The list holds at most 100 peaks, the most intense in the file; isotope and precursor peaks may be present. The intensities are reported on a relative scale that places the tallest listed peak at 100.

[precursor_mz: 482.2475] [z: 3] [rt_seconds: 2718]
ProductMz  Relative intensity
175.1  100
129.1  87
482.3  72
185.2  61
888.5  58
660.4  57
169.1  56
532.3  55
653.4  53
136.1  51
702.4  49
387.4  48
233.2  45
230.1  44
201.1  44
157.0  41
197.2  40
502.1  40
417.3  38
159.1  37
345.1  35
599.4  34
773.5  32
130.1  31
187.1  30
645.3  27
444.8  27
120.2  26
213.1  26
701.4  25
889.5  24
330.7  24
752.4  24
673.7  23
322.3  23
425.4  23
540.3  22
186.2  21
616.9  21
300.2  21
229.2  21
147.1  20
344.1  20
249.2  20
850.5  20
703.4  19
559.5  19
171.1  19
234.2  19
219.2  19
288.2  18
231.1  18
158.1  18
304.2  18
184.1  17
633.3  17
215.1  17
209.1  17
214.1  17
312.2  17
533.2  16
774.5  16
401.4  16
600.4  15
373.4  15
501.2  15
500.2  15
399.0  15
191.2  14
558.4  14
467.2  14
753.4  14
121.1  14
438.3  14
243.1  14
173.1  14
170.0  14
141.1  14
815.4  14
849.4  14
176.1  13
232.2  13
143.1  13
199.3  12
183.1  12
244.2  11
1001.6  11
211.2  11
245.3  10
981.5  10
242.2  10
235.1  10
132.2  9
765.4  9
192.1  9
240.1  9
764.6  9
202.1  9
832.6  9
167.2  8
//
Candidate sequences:
- VNDDIDIKDIER | 99%
Mods: none | Formula: C60H101N17O24 | Theoretical neutral mass: 1443.7205 Da | Mass error: +0.1 ppm | Cleavages seen: 8 of 11 | Protein match: SnoaL-like domain-containing protein (MSMEG_0636, A0QQ58) | Neutral mass: 1443.721 Da | Order not fixed by the main ion series: V1-D4
Ions assigned:
157.0,y1-H2O
175.1,y1
304.2,y2
312.2,b3-NH3
387.4,y6^2
417.3,y3
444.8,y7^2
532.3,y4
533.2,y4 isotope
660.4,y5
773.5,y6
774.5,y6 isotope
888.5,y7
889.5,y7 isotope
1001.6,y8

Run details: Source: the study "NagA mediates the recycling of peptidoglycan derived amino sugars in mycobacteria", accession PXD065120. The analysed material came from Mycolicibacterium smegmatis. Recorded for this sample: material: whole cells; medium: Middlebrook 7H9; time: mid-exponential phase (OD600 0.8); genotype: nagA deletion mutant. Protein cleavage by trypsin. Note that the instrument was Orbitrap Fusion. Fragment m/z values are accurate only to about 0.5.